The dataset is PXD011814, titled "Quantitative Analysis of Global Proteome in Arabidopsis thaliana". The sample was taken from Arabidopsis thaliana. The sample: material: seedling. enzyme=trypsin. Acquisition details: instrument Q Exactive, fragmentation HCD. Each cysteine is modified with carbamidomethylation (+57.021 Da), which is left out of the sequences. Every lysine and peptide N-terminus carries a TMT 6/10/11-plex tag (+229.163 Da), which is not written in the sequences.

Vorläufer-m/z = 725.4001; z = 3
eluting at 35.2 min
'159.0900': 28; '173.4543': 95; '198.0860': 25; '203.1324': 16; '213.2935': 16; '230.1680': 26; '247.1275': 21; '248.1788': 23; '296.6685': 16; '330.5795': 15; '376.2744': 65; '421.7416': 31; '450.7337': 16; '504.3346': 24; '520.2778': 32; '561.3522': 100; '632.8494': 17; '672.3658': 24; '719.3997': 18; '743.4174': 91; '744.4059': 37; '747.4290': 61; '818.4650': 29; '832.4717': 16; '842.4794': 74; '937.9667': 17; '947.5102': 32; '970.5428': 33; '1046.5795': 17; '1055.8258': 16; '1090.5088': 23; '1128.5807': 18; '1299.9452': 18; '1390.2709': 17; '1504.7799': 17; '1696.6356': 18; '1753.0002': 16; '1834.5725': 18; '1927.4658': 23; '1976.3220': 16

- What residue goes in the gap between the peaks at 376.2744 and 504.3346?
  The peaks are 128.0602 apart, matching glutamine (Q) with residue mass 128.0586.

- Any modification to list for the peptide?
  Modifications to report: none.

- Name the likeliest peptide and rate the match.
  LAEEAVQSAVEAWGQK
How sure: 99%

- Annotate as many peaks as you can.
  {"159.0900": "immonium W", "230.1680": "whole tag", "376.2744": "y1", "504.3346": "y2", "561.3522": "y3", "672.3658": "b4", "719.3997": "p-H2O 3+", "743.4174": "b5", "747.4290": "y4", "818.4650": "y5", "842.4794": "b6", "947.5102": "y6", "970.5428": "b7", "1046.5795": "y7"}

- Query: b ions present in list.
  b4, b5, b6 and b7.

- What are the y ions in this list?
  y1, y2, y3, y4, y5, y6 and y7.